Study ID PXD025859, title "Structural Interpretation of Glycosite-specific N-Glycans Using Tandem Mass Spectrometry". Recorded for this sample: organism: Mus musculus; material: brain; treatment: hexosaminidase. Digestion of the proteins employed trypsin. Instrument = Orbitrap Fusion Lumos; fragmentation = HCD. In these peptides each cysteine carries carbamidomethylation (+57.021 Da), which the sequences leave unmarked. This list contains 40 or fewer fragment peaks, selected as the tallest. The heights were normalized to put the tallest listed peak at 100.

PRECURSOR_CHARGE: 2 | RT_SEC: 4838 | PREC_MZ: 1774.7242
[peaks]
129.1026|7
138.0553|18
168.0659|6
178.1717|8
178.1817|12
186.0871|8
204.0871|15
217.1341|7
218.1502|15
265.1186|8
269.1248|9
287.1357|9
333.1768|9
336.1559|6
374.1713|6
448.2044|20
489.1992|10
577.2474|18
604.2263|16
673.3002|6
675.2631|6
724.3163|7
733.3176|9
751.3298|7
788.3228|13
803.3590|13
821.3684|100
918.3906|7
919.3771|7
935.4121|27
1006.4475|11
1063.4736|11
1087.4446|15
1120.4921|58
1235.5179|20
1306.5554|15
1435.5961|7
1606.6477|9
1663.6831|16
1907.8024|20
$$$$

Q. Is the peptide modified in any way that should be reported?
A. Yes, it is modified: deamidation on N23.

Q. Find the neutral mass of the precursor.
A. With 1.00728 as the proton mass, (m/z − 1.00728) × 2 = 3547.434 Da.

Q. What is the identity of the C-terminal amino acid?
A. Lysine, symbol K.

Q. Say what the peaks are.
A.
129.10 y_1-H2O
186.09 b_2
218.15 y_2
265.12 TY internal
269.12 b_3-H2O
287.14 b_3
333.18 y_3
336.16 TYA internal
374.17 PFE internal
448.20 y_4
489.20 PFED internal
577.25 y_5
604.23 PFEDD internal
675.26 PFEDDA internal
724.32 y_6
733.32 b_7-H2O
751.33 b_7
803.36 y_7-H2O
821.37 y_7
918.39 y_8-NH3
935.41 y_8
1006.45 y_9
1063.47 y_10
1120.49 y_11
1235.52 y_12
1306.56 y_13
1435.60 y_14
1663.68 y_17
1907.80 y_19

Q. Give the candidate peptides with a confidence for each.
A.
1. GQTYATEWSDDESGNPFGGNEAN[Deamidated]GGANPFEDDAK, 99%

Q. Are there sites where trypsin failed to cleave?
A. Missed cleavages: none.

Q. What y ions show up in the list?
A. y2, y3, y4, y5, y6, y7, y8, y9, y10, y11, y12, y13, y14, y17 and y19.

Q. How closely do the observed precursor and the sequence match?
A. Compared with the calculated m/z (1774.7171), the error amounts to +4.0 ppm.